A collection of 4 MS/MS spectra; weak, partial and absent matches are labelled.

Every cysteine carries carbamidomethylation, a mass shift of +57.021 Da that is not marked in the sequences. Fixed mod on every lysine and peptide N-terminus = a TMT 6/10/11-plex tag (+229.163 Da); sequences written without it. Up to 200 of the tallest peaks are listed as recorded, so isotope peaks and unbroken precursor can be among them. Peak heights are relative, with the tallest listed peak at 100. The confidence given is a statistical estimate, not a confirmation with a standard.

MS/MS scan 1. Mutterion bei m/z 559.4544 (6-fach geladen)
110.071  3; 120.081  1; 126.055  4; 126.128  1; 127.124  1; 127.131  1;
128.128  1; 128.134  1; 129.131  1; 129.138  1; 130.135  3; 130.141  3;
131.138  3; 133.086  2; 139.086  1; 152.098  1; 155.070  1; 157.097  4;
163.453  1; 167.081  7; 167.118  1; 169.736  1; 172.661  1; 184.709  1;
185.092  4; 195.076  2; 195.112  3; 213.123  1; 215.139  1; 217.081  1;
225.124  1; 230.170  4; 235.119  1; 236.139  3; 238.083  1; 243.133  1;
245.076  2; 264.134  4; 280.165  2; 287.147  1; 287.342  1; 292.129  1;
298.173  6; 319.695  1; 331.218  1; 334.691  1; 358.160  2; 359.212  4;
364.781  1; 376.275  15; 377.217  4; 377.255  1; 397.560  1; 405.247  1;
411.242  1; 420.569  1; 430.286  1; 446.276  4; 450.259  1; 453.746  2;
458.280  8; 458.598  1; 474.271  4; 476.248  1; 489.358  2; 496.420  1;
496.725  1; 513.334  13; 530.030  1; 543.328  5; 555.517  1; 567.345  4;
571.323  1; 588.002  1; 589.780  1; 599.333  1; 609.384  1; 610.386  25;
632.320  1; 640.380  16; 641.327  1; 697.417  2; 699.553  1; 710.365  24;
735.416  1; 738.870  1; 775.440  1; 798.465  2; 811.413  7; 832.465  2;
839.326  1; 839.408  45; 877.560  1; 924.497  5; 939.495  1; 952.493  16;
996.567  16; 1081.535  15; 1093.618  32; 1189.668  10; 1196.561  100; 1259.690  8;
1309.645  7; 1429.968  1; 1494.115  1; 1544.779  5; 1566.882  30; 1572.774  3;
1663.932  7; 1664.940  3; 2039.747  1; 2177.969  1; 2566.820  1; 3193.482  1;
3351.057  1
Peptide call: EVHDELEDLPSPPPPLS[+79.9663]PPPTTSPHK (99%)
Assigned peaks:
1196.561 → b8
839.408 → b5
1093.618 → y8
1566.882 → y13-H3PO4
610.386 → y3
710.365 → b4
952.493 → b6
996.567 → y7
1081.535 → b7
376.275 → y1
513.334 → y2
458.280 → b2
1259.690 → y10-H3PO4
811.413 → a5
1309.645 → b9
167.081 → internal PS-H2O
1663.932 → y14-H3PO4
298.173 → b3^2
924.497 → a6
230.170 → tag ion
567.345 → a3
359.212 → b1
185.092 → internal PS
157.097 → internal PS-CO
110.071 → imm(H)
1664.940 → y14-H3PO4 13C
1572.774 → b12-H2O
195.112 → internal PP
130.141 → reporter ion
131.138 → reporter ion
130.135 → reporter ion
798.465 → y5
358.160 → internal DEL
697.417 → y4
245.076 → internal DE
832.465 → y14-H3PO4^2
126.128 → reporter ion
129.138 → reporter ion
128.128 → reporter ion
589.780 → b8-H2O^2
405.247 → internal PPPL
127.124 → reporter ion
450.259 → y6^2
243.133 → internal EL
167.118 → internal PP-CO
476.248 → internal PSPPP
735.416 → y12-H3PO4^2
397.560 → y9^3
235.119 → internal PH
430.286 → a2
128.134 → reporter ion
331.218 → a1
215.139 → internal EL-CO
217.081 → internal DE-CO
129.131 → reporter ion
225.124 → internal EL-H2O
127.131 → reporter ion

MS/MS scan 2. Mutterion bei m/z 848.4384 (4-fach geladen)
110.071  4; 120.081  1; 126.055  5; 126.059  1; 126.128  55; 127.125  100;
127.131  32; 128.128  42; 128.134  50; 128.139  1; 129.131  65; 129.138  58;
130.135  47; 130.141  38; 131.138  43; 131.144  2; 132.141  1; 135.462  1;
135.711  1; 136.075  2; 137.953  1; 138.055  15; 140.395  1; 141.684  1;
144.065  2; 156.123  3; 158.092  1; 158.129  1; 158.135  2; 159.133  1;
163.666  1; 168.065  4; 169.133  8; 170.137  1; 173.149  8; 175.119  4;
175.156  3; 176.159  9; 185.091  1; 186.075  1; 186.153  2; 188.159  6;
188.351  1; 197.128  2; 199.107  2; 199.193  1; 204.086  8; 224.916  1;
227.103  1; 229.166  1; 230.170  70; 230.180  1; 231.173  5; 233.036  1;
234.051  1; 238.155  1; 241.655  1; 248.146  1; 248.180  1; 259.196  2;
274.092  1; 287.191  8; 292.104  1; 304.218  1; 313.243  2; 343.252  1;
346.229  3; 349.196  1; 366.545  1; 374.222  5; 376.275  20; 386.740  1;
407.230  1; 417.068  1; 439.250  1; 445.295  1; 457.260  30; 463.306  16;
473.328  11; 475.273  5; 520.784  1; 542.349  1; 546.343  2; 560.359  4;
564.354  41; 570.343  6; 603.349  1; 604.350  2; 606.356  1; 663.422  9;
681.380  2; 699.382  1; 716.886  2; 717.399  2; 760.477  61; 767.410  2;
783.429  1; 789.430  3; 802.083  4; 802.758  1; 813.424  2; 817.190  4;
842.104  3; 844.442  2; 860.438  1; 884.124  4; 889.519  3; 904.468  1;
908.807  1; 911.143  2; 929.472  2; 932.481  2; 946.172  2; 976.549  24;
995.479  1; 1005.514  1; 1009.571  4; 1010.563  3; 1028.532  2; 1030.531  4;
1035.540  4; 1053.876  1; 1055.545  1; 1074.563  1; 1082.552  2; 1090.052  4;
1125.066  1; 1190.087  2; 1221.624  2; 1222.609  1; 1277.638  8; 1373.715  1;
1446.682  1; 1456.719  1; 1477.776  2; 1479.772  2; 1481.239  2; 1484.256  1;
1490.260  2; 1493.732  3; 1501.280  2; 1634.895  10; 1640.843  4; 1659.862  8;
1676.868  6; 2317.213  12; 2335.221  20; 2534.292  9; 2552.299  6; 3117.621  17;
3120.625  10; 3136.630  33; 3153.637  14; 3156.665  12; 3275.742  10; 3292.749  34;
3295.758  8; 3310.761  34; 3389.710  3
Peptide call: GSTIET[+79.9663]EQKEDKGEDSEPVTSK (99%)
Assigned peaks:
127.125 → reporter ion
230.170 → tag ion
129.131 → reporter ion
760.477 → y5
129.138 → reporter ion
126.128 → reporter ion
128.134 → reporter ion
130.135 → reporter ion
131.138 → reporter ion
128.128 → reporter ion
564.354 → y3
130.141 → reporter ion
127.131 → reporter ion
457.260 → b3-H2O
976.549 → y7
376.275 → y1
463.306 → y2
2317.213 → b15-H3PO4
1634.895 → y11
663.422 → y4
1277.638 → y10
287.191 → b1
570.343 → b4-H2O
231.173 → tag ion 13C
374.222 → b2
475.273 → b3
346.229 → a2
889.519 → y6
929.472 → b7-H3PO4
131.144 → reporter ion
717.399 → b5
546.343 → y3-H2O
259.196 → a1
132.141 → reporter ion 13C
699.382 → b5-H2O
445.295 → y2-H2O
128.139 → reporter ion

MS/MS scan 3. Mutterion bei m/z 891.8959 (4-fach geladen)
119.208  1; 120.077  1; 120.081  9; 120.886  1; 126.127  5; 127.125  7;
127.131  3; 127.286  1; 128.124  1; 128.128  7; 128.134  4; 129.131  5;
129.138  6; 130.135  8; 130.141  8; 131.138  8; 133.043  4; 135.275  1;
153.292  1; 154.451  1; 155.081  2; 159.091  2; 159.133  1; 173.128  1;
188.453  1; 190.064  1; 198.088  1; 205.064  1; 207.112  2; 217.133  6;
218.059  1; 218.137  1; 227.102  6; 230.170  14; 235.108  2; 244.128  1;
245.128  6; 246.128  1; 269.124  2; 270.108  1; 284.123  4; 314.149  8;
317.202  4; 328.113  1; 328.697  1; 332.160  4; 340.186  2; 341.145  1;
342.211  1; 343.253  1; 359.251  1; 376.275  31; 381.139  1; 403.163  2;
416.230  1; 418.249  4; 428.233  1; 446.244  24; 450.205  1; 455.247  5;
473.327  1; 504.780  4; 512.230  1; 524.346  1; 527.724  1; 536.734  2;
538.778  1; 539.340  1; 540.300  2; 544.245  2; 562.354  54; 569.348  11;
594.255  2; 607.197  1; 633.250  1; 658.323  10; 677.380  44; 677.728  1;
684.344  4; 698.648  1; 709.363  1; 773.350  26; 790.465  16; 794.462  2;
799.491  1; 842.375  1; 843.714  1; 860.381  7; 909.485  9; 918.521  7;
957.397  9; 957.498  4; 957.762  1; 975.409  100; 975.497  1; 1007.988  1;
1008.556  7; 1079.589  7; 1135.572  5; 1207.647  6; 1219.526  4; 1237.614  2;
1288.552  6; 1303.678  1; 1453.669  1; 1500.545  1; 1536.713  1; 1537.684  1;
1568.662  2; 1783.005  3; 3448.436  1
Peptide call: SEPDDSDPFSFDGPEIM[+15.9949]GCTGCQIDWK (99%)
Assigned peaks:
975.409 → b7
562.354 → y2
677.380 → y3
376.275 → y1
773.350 → b5
446.244 → b2
790.465 → y4
230.170 → tag ion
658.323 → b4
120.081 → imm(F)
957.397 → b7-H2O
314.149 → internal PFS-H2O
130.135 → reporter ion
131.138 → reporter ion
130.141 → reporter ion
918.521 → y5
860.381 → b6
127.125 → reporter ion
128.128 → reporter ion
217.133 → internal PF-CO
227.102 → internal EP
129.138 → reporter ion
245.128 → internal PF
1288.552 → b10-H2O
1135.572 → y7
126.127 → reporter ion
129.131 → reporter ion
332.160 → internal PFS
133.043 → imm(C(cam))
317.202 → b1
284.123 → internal GPE
418.249 → a2
1219.526 → b9
128.134 → reporter ion
127.131 → reporter ion
207.112 → internal FS-CO
594.255 → internal PFSFD
155.081 → internal GP
159.091 → imm(W)
544.245 → internal PEIM[+15.9949]G
1568.662 → b12
340.186 → internal PEI
235.108 → internal FS
1536.713 → y11-CH4SO
842.375 → b6-H2O
218.137 → internal PF-CO 13C
1453.669 → y10
328.113 → internal PDD
428.233 → b2-H2O
218.059 → internal GC
270.108 → internal DGP
359.251 → y1-NH3
190.064 → internal GC-CO
205.064 → internal M[+15.9949]G
128.124 → reporter ion

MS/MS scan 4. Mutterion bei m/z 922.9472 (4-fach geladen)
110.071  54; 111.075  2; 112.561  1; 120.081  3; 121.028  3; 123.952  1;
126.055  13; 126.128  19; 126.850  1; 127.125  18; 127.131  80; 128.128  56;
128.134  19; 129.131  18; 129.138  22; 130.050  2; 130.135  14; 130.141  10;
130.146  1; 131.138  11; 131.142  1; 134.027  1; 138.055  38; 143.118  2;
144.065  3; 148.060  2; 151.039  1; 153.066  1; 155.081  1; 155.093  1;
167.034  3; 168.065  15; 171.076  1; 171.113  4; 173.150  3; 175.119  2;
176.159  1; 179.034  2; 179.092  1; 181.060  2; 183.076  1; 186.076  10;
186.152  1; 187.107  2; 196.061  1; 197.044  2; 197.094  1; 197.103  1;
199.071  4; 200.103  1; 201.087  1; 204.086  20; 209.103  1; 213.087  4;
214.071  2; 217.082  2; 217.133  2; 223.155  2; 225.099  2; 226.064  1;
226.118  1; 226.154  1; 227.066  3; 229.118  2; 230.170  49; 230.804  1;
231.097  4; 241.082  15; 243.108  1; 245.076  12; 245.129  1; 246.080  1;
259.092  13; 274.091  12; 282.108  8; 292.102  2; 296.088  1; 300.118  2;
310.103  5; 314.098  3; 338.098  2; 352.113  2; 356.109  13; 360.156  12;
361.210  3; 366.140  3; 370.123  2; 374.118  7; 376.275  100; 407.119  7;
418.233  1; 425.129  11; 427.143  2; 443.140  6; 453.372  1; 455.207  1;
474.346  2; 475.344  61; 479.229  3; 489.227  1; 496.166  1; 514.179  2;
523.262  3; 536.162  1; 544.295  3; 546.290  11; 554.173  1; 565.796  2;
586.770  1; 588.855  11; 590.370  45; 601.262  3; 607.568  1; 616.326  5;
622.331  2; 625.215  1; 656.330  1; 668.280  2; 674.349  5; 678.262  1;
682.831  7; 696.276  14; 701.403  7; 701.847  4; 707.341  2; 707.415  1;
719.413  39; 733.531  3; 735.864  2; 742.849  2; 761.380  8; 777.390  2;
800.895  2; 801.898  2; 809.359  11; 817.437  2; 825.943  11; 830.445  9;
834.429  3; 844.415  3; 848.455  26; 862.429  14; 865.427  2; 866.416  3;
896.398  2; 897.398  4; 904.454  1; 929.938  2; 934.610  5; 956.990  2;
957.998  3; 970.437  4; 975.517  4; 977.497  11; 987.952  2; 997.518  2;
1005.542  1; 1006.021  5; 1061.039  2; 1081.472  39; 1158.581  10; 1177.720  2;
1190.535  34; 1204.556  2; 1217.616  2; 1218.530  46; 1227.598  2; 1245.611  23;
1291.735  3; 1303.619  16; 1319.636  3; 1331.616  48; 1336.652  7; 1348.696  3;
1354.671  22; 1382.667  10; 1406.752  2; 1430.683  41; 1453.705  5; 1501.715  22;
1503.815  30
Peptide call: MGQAGSTIS[+79.9663]NSHAQPFDFPDDNQNSKK (75%); else MGQAGSTISNS[+79.9663]HAQPFDFPDDNQNSKK (20%)
Assigned peaks under the best match:
376.275 → y1
127.131 → reporter ion
128.128 → reporter ion
110.071 → imm(H)
230.170 → tag ion
1503.815 → y9
1245.611 → b11-H3PO4
129.138 → reporter ion
126.128 → reporter ion
128.134 → reporter ion
127.125 → reporter ion
129.131 → reporter ion
130.135 → reporter ion
862.429 → b7
360.156 → internal PFD
588.855 → y6^2
131.138 → reporter ion
546.290 → b3
825.943 → y10^2
1158.581 → b10-H3PO4
1382.667 → b12-H3PO4
130.141 → reporter ion
761.380 → b6
1453.705 → b13-H3PO4
674.349 → b5
934.610 → y4
975.517 → b8
120.081 → imm(F)
733.531 → y2
1291.735 → y7
834.429 → a7
844.415 → b7-H2O
361.210 → b1
956.990 → y12^2
817.437 → y10-NH3^2
111.075 → imm(H) 13C
1406.752 → y8
1061.039 → y14-NH3^2
656.330 → b5-H2O
418.233 → b2
131.142 → reporter ion
130.146 → reporter ion

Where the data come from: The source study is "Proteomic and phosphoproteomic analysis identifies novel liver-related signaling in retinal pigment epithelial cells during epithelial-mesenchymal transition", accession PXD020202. The biological source of the sample is Homo sapiens. Urea lysis, reduction/alkylation, trypsin digestion, TMT 10-plex labelling, high-pH reversed-phase fractionation (24 global, 12 Fe3+-IMAC phospho fractions), nano C18 LC on Q Exactive, data-dependent HCD top 12. The peptides result from digestion with trypsin. Acquired on Q Exactive. Processing: isotope clusters collapsed and converted to charge 1; other peaks left as measured.